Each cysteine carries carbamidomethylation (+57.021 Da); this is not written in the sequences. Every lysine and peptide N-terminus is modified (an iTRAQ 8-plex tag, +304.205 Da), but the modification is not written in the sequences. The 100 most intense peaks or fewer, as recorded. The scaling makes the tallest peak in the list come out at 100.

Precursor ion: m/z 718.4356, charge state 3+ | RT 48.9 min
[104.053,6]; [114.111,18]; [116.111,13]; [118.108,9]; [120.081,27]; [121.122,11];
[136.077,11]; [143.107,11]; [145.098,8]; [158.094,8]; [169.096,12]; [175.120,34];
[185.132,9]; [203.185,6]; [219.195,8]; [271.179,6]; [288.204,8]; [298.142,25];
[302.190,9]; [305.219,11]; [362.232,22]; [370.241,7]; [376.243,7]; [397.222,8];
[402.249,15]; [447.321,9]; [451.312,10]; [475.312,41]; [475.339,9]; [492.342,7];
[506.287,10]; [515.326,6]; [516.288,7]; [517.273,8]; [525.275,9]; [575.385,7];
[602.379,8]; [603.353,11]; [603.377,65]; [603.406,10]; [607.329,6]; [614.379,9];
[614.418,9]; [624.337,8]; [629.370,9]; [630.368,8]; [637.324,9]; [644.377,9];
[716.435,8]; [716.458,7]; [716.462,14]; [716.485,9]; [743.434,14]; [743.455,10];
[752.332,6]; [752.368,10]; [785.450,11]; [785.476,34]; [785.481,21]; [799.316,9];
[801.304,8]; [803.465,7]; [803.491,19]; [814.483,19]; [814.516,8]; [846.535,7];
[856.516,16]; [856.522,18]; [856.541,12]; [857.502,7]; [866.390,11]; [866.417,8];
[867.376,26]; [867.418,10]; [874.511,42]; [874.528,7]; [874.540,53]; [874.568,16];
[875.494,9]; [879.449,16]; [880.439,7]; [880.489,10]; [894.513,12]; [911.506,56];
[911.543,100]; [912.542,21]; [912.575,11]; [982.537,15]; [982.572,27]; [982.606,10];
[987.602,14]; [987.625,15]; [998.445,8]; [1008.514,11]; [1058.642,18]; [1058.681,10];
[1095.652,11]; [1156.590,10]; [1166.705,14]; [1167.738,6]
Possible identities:
1) GLQLSALALAPAEVQVLR (very high)
Mods: only the fixed ones
Molecular formula: C90[13C]7H169N26[15N]O27
Theoretical neutral mass: 2152.2886 Da
Cleavages seen: 15 of 17
Organism: Felis catus
Neutral mass: 2152.285 Da
Stretches of unproven order: E13-V14, Q15-V16
Peak identities: 114.111: reporter ion; 116.111: reporter ion; 118.108: reporter ion; 121.122: reporter ion; 158.094: y1-NH3; 175.120: y1; 271.179: y2-NH3; 288.204: y2; 298.142: PAE internal; 362.232: b1; 370.241: y3-NH3; 447.321: a2; 475.312: b2; 515.326: y4; 575.385: a3; 603.377: b3; 624.337: PAEVQV internal; 716.462: b4; 743.434: y6; 785.481: b5-H2O; 803.491: b5; 814.483: y7; 846.535: a6; 856.522: b6-H2O; 857.502: b6-NH3; 874.528: b6; 894.513: y8-NH3; 911.543: y8; 912.542: y8 13C; 982.572: y9; 987.625: b7; 1058.642: b8; 1095.652: y10; 1166.705: y11

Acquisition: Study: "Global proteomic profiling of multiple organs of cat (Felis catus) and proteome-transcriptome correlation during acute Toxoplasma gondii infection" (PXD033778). Source species: Felis catus. Sample conditions: time: 7 days post-infection. Digestion protease: trypsin. Run on TripleTOF 5600.